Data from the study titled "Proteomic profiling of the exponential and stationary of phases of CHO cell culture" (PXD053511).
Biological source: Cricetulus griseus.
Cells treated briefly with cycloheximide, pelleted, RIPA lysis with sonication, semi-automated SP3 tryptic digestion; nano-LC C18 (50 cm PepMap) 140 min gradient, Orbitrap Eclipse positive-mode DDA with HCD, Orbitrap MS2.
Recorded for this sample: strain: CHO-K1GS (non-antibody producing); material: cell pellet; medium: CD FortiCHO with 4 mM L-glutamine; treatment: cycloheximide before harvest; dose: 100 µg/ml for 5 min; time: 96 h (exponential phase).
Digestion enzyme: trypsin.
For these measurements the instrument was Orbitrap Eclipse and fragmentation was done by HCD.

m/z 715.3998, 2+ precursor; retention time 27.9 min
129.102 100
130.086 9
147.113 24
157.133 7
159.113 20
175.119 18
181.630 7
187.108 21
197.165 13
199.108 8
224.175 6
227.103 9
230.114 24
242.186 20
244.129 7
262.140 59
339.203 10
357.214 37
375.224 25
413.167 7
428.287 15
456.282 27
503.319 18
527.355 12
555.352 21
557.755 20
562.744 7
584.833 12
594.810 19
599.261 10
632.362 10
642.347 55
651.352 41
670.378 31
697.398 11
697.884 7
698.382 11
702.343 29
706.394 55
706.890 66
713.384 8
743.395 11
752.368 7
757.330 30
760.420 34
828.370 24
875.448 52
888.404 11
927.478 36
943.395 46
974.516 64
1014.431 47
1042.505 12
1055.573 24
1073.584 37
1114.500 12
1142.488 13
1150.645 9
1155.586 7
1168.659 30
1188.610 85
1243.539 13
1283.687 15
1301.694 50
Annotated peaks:
147.113	y1 +K
262.140	y2 +D
375.224	y3 +I
503.319	y4 +K
632.362	y5 +E
760.420	y6 +Q
875.448	y7 +D
974.516	y8 +V
1073.584	y9 +V
1188.610	y10 +D
594.810	y10²⁺
1301.694	y11 +L
651.352	y11²⁺
242.186	b2 +KL
357.214	b3 +D
456.282	b4 +V
555.352	b5 +V
670.378	b6 +D
927.478	b8 +QE
1055.573	b9 +K
1168.659	b10 +I
584.833	b10²⁺
1283.687	b11 +D
642.347	b11²⁺
129.102	y1-H2O
130.086	y1-NH3
244.129	y2-H2O
743.395	y6-NH3
224.175	b2-H2O
339.203	b3-H2O
1150.645	b10-H2O
428.287	a4
527.355	a5
706.394	prec-H2O²⁺
706.890	prec-NH3²⁺
Sequences that fit: {"KLDVVDQEKIDK": 0.99}
Modified residues: none; Backbone bonds with an ion: 11 of 11; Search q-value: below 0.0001; Neutral mass: 1428.785 Da; Stretches of unproven order: none
Another precursor seems to contribute: EADPEADPEEATR (2+), giving y1 175.119, b4 413.167, y6 702.343, y8 888.404, y10 1114.500